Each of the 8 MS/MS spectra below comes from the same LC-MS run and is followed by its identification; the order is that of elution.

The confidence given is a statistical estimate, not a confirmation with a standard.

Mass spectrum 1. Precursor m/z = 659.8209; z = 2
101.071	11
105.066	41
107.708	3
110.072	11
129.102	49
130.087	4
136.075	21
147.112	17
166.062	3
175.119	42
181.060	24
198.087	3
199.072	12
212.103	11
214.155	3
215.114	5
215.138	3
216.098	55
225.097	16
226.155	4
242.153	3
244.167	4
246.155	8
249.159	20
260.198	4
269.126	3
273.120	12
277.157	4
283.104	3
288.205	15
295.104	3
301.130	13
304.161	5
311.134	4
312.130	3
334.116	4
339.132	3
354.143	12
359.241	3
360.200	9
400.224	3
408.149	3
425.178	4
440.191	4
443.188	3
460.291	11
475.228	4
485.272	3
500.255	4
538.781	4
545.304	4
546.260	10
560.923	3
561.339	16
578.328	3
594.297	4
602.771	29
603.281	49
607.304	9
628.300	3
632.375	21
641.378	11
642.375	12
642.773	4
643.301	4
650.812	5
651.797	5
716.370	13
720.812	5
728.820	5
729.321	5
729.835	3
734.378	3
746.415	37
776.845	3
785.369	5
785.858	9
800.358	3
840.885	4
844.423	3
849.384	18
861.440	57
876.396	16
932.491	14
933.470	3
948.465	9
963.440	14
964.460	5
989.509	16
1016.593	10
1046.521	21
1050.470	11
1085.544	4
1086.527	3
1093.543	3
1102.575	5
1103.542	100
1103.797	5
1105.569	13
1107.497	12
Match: SQGGGAN(deam)NATTLAR, 0.99
Modifications: deamidation on N7
Calculated monoisotopic mass: 1317.6273 Da
Precursor mass error: -0.0 ppm
Backbone bonds with an ion: 12 of 13
What each peak is: 175.119 -> y1 +R | 246.155 -> y2 +A | 359.241 -> y3 +L | 460.291 -> y4 +T | 561.339 -> y5 +T | 632.375 -> y6 +A | 746.415 -> y7 +N | 861.440 -> y8 +N(deam) | 932.491 -> y9 +A | 989.509 -> y10 +G | 1046.521 -> y11 +G | 1103.542 -> y12 +G | 216.098 -> b2 +SQ | 273.120 -> b3 +G | 844.423 -> y8-NH3 | 1085.544 -> y12-H2O | 1086.527 -> y12-NH3 | 607.304 -> y13-H2O++ | 198.087 -> b2-H2O | 199.072 -> b2-NH3 | 312.130 -> b4-H2O | 440.191 -> b6-H2O | 650.812 -> prec-H2O++ | 215.138 -> TL internal | 101.071 -> immonium Q

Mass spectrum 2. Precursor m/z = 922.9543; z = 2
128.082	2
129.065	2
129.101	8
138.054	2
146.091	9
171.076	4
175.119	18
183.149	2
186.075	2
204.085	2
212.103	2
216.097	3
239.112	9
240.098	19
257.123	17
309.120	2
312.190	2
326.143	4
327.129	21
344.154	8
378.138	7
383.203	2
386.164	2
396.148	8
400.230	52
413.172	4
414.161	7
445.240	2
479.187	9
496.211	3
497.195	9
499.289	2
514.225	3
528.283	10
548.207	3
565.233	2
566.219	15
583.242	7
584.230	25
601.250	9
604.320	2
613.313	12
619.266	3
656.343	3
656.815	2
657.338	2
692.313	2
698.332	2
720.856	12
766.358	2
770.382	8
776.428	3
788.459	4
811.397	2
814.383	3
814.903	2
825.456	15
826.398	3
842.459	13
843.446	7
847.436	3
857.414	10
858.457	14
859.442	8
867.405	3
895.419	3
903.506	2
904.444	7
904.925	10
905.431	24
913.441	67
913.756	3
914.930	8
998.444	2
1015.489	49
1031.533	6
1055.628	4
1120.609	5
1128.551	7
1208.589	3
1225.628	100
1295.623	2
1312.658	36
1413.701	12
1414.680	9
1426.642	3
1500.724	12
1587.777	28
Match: QQSSTSPITGSNQQPQR isolated at M+1, 0.99
Modifications: none
Calculated monoisotopic mass: 1842.8820 Da
Backbone bonds with an ion: 13 of 16
What each peak is: 175.119 -> y1 +R | 400.230 -> y3 +PQ | 528.283 -> y4 +Q | 656.343 -> y5 +Q | 770.382 -> y6 +N | 857.414 -> y7 +S | 1015.489 -> y9 +TG | 1128.551 -> y10 +I | 1225.628 -> y11 +P | 613.313 -> y11++ | 1312.658 -> y12 +S | 1413.701 -> y13 +T | 1500.724 -> y14 +S | 1587.777 -> y15 +S | 257.123 -> b2 +QQ | 344.154 -> b3 +S | 619.266 -> b6 +STS | 383.203 -> y3-NH3 | 998.444 -> y9-NH3 | 1208.589 -> y11-NH3 | 604.320 -> y11-H2O++ | 1295.623 -> y12-NH3 | 239.112 -> b2-H2O | 240.098 -> b2-NH3 | 326.143 -> b3-H2O | 327.129 -> b3-NH3 | 413.172 -> b4-H2O | 414.161 -> b4-NH3 | 514.225 -> b5-H2O | 601.250 -> b6-H2O | 811.397 -> b8-H2O | 1426.642 -> b14-H2O | 913.441 -> prec-H2O++ | 216.097 -> QS internal | 312.190 -> PIT internal

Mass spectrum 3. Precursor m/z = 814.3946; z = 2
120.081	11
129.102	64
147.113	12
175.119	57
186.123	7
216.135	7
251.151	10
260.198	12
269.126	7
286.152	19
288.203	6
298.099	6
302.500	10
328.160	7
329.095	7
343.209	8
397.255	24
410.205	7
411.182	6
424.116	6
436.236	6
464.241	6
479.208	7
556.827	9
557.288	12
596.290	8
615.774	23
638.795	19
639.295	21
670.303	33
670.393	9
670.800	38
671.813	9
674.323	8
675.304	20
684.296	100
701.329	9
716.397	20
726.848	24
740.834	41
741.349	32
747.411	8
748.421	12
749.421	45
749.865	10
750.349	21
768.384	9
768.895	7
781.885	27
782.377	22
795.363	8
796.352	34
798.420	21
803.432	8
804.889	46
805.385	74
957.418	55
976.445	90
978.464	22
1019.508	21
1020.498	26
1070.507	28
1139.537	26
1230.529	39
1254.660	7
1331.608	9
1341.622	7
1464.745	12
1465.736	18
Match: ERHQGSFDIC(cam)HIK isolated at M+1, 0.98
Modifications: carbamidomethylation on C10
Calculated monoisotopic mass: 1625.7733 Da
Backbone bonds with an ion: 7 of 12
What each peak is: 147.113 -> y1 +K | 260.198 -> y2 +I | 397.255 -> y3 +H | 557.288 -> y4 +C(cam) | 1019.508 -> y8 | 1341.622 -> y11 +HQG | 286.152 -> b2 +ER | 957.418 -> b8 | 479.208 -> b8++ | 1070.507 -> b9 +I | 1230.529 -> b10 +C(cam) | 615.774 -> b10++ | 684.296 -> b11++ +H | 740.834 -> b12++ +I | 129.102 -> y1-H2O | 768.384 -> y6-NH3 | 269.126 -> b2-NH3 | 675.304 -> b11-H2O++ | 804.889 -> prec-H2O++ | 805.385 -> prec-NH3++ | 411.182 -> IC(cam)H internal | 120.081 -> immonium F

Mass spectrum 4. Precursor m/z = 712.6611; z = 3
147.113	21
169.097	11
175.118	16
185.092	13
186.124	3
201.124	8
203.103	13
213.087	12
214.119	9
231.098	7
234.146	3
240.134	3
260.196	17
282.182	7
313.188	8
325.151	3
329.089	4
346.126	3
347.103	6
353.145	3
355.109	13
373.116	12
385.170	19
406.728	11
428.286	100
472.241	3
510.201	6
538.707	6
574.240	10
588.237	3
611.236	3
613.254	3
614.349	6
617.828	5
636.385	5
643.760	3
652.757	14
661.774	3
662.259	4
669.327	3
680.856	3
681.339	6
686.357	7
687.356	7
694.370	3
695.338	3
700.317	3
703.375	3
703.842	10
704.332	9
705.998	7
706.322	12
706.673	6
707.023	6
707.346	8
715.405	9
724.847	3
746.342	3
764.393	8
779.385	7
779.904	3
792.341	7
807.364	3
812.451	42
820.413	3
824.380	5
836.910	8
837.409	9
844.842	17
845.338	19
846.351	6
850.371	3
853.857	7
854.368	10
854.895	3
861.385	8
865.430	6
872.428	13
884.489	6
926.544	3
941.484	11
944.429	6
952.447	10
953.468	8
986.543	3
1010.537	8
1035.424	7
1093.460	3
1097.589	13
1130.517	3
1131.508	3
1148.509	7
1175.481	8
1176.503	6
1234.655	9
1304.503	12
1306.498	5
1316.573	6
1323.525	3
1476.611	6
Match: ETC(cam)ADWHHGVEPTADPALK isolated at M+2, 0.99
Modifications: carbamidomethylation on C3
Calculated monoisotopic mass: 2132.9586 Da
Backbone bonds with an ion: 14 of 18
What each peak is: 147.113 -> y1 +K | 260.196 -> y2 +L | 428.286 -> y4 +PA | 614.349 -> y6 +AD | 715.405 -> y7 +T | 812.451 -> y8 +P | 406.728 -> y8++ | 941.484 -> y9 +E | 1097.589 -> y11 +GV | 1234.655 -> y12 +H | 617.828 -> y12++ | 686.357 -> y13++ +H | 779.385 -> y14++ +W | 836.910 -> y15++ +D | 872.428 -> y16++ +A | 952.447 -> y17++ +C(cam) | 231.098 -> b2 +ET | 661.774 -> b11++ | 853.857 -> b15++ | 213.087 -> b2-H2O | 373.116 -> b3-H2O | 510.201 -> b8-H2O++ | 538.707 -> b9-H2O++ | 1175.481 -> b10-H2O | 588.237 -> b10-H2O++ | 1304.503 -> b11-H2O | 652.757 -> b11-H2O++ | 844.842 -> b15-H2O++ | 203.103 -> a2 | 705.998 -> prec-H2O+++ | 706.322 -> prec-NH3+++ | 169.097 -> PA internal | 282.182 -> PAL internal | 347.103 -> C(cam)AD internal | 385.170 -> PTAD internal | 837.409 -> y15++ isotope | 845.338 -> b15-H2O++ isotope

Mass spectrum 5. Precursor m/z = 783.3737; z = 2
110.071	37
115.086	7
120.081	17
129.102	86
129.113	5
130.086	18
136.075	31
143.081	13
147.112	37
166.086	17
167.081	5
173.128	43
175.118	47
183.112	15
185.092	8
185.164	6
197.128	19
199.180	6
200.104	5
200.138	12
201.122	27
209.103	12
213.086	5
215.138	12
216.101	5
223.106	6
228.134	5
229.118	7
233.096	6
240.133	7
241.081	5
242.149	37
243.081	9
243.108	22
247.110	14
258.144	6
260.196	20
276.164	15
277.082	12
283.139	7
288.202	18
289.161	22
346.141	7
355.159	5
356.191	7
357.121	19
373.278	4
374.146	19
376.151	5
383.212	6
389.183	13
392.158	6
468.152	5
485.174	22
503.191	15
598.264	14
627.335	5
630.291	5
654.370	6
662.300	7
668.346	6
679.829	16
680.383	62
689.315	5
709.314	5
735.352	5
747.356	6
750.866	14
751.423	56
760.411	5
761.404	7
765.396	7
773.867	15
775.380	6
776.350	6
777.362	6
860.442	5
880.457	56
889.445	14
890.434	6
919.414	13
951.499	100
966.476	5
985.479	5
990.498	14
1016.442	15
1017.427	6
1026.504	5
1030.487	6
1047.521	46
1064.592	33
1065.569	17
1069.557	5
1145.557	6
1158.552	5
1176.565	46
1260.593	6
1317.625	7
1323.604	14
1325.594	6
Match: AAVM(ox)EGTEEEEIIK isolated at M+1, 0.99
Modifications: oxidation on M4
Calculated monoisotopic mass: 1563.7338 Da
Backbone bonds with an ion: 11 of 13
What each peak is: 147.112 -> y1 +K | 260.196 -> y2 +I | 373.278 -> y3 +I | 760.411 -> y6 +EEE | 889.445 -> y7 +E | 990.498 -> y8 +T | 1047.521 -> y9 +G | 1176.565 -> y10 +E | 1323.604 -> y11 +M(ox) | 662.300 -> y11++ | 747.356 -> y13++ +AV | 143.081 -> b2 +AA | 242.149 -> b3 +V | 389.183 -> b4 +M(ox) | 129.102 -> y1-H2O | 130.086 -> y1-NH3 | 1030.487 -> y9-NH3 | 1158.552 -> y10-H2O | 115.086 -> a2 | 773.867 -> prec-H2O++ | 376.151 -> VM(ox)E internal

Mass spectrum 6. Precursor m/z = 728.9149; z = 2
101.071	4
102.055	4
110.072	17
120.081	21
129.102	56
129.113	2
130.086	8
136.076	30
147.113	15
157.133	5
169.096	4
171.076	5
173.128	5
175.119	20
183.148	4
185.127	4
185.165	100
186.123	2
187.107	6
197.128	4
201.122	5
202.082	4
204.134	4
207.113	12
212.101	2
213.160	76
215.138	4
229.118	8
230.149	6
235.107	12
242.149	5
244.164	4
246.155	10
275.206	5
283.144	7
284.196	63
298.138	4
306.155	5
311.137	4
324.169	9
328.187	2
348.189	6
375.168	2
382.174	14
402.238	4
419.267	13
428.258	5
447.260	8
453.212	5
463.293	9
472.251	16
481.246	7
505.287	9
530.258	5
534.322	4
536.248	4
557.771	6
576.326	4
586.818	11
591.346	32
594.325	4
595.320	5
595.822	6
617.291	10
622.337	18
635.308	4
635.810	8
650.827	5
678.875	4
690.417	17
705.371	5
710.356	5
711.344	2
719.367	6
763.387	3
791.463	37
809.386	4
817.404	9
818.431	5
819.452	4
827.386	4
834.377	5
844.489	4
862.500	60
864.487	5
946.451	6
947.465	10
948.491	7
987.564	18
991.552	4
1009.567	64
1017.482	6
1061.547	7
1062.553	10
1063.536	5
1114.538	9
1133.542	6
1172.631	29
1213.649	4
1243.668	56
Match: VIAYFATVGASTKK isolated at M+1, 0.99
Modifications: none
Calculated monoisotopic mass: 1454.8133 Da
Backbone bonds with an ion: 11 of 13
What each peak is: 147.113 -> y1 +K | 275.206 -> y2 +K | 534.322 -> y5 +AST | 591.346 -> y6 +G | 690.417 -> y7 +V | 791.463 -> y8 +T | 862.500 -> y9 +A | 1009.567 -> y10 +F | 505.287 -> y10++ | 1172.631 -> y11 +Y | 586.818 -> y11++ | 1243.668 -> y12 +A | 622.337 -> y12++ | 678.875 -> y13++ +I | 213.160 -> b2 +VI | 284.196 -> b3 +A | 447.260 -> b4 +Y | 594.325 -> b5 +F | 129.102 -> y1-H2O | 130.086 -> y1-NH3 | 844.489 -> y9-H2O | 991.552 -> y10-H2O | 1062.553 -> b11-H2O | 185.165 -> a2 | 419.267 -> a4 | 157.133 -> IA-CO internal | 173.128 -> TV-CO internal | 185.127 -> IA internal | 201.122 -> TV internal | 207.113 -> AY-CO internal | 230.149 -> TK internal | 235.107 -> AY internal | 283.144 -> YF-CO internal | 311.137 -> YF internal | 348.189 -> IAY internal | 382.174 -> AYF internal | 453.212 -> AYFA internal | 120.081 -> immonium F | 136.076 -> immonium Y

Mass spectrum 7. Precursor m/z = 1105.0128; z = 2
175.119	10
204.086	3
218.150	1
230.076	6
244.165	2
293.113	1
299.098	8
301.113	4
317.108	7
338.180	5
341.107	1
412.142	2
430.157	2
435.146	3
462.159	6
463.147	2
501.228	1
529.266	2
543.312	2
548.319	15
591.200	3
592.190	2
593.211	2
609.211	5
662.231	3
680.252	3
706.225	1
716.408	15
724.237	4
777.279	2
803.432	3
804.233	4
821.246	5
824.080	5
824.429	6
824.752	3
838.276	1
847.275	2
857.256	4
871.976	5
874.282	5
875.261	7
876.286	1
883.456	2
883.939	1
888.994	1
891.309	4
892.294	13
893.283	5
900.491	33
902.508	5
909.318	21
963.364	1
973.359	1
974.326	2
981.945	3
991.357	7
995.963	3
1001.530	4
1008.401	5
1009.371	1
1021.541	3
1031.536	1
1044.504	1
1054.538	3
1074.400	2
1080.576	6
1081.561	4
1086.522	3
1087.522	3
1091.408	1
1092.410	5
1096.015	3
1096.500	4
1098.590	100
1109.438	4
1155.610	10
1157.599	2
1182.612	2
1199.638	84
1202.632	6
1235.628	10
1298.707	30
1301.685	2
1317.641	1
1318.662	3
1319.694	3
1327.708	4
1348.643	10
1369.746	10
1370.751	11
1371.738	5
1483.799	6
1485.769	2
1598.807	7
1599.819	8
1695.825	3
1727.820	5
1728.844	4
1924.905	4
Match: DNSYEDNAVTPTPSPAPIYR isolated at M+2, 0.99
Modifications: none
Calculated monoisotopic mass: 2206.0178 Da
Backbone bonds with an ion: 15 of 19
What each peak is: 175.119 -> y1 +R | 338.180 -> y2 +Y | 548.319 -> y4 +PI | 716.408 -> y6 +PA | 803.432 -> y7 +S | 900.491 -> y8 +P | 1001.530 -> y9 +T | 1098.590 -> y10 +P | 1199.638 -> y11 +T | 1298.707 -> y12 +V | 1369.746 -> y13 +A | 1483.799 -> y14 +N | 1598.807 -> y15 +D | 230.076 -> b2 +DN | 317.108 -> b3 +S | 609.211 -> b5 +YE | 724.237 -> b6 +D | 838.276 -> b7 +N | 909.318 -> b8 +A | 1008.401 -> b9 +V | 1109.438 -> b10 +T | 883.456 -> y8-NH3 | 1080.576 -> y10-H2O | 1081.561 -> y10-NH3 | 1182.612 -> y11-NH3 | 299.098 -> b3-H2O | 462.159 -> b4-H2O | 463.147 -> b4-NH3 | 591.200 -> b5-H2O | 592.190 -> b5-NH3 | 706.225 -> b6-H2O | 821.246 -> b7-NH3 | 891.309 -> b8-H2O | 892.294 -> b8-NH3 | 991.357 -> b9-NH3 | 1091.408 -> b10-H2O | 1092.410 -> b10-NH3 | 293.113 -> YE internal | 301.113 -> DNA internal | 430.157 -> EDNA internal | 1370.751 -> y13 isotope | 1599.819 -> y15 isotope

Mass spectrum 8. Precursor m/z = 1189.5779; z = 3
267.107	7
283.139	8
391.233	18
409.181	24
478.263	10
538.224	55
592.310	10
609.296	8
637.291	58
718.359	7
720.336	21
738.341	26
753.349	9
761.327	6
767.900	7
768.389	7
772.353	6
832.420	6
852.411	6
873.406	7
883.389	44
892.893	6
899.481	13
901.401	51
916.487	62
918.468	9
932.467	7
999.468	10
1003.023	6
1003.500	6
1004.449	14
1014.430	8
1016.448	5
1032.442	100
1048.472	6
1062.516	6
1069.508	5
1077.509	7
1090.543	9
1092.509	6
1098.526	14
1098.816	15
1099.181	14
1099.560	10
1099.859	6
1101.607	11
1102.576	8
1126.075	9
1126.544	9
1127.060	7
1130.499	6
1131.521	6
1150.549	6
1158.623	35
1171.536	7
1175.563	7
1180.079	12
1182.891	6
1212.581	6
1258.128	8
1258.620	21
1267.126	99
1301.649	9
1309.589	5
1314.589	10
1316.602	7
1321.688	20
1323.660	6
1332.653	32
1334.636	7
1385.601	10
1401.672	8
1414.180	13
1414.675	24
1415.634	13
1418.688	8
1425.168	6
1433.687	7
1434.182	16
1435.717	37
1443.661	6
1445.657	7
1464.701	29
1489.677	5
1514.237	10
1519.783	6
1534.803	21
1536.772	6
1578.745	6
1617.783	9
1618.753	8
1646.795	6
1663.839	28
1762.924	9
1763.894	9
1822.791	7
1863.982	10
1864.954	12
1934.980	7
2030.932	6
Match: DGVHEVTYMPGQAGSTATVEVNYGGKPVQNSPFK isolated at M+2, 0.99
Modifications: none
Calculated monoisotopic mass: 3563.6991 Da
Backbone bonds with an ion: 22 of 33
What each peak is: 391.233 -> y3 +PFK | 478.263 -> y4 +S | 592.310 -> y5 +N | 916.487 -> y8 +PVQ | 1101.607 -> y10 +GK | 1158.623 -> y11 +G | 1321.688 -> y12 +Y | 1435.717 -> y13 +N | 718.359 -> y13++ | 1534.803 -> y14 +V | 767.900 -> y14++ | 1663.839 -> y15 +E | 832.420 -> y15++ | 1762.924 -> y16 +V | 1863.982 -> y17 +T | 932.467 -> y17++ | 1934.980 -> y18 +A | 1090.543 -> y21++ +GST | 1126.075 -> y22++ +A | 1267.126 -> y25++ +PGQ | 1332.653 -> y26++ +M | 1414.180 -> y27++ +Y | 1464.701 -> y28++ +T | 1514.237 -> y29++ +V | 1578.745 -> y30++ +E | 1098.526 -> y31+++ +H | 409.181 -> b4 | 538.224 -> b5 +E | 637.291 -> b6 +V | 738.341 -> b7 +T | 901.401 -> b8 +Y | 1032.442 -> b9 +M | 1314.589 -> b12 +PGQ | 1385.601 -> b13 +A | 2030.932 -> b20 | 1418.688 -> y13-NH3 | 1646.795 -> y15-NH3 | 1258.128 -> y25-H2O++ | 1258.620 -> y25-NH3++ | 1323.660 -> y26-H2O++ | 720.336 -> b7-H2O | 883.389 -> b8-H2O | 1014.430 -> b9-H2O | 892.893 -> b18-H2O++ | 1316.602 -> b26-NH3++ | 1414.675 -> b28-NH3++ | 609.296 -> a6 | 873.406 -> a8 | 1004.449 -> a9 | 1182.891 -> prec-H2O+++ | 267.107 -> HE internal | 283.139 -> PGQ internal

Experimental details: The origin of the sample is Nasonia vitripennis. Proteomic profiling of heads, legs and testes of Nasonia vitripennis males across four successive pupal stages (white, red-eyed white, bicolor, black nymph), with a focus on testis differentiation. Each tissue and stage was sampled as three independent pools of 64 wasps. Enzyme: trypsin. Instrument | Q Exactive HF.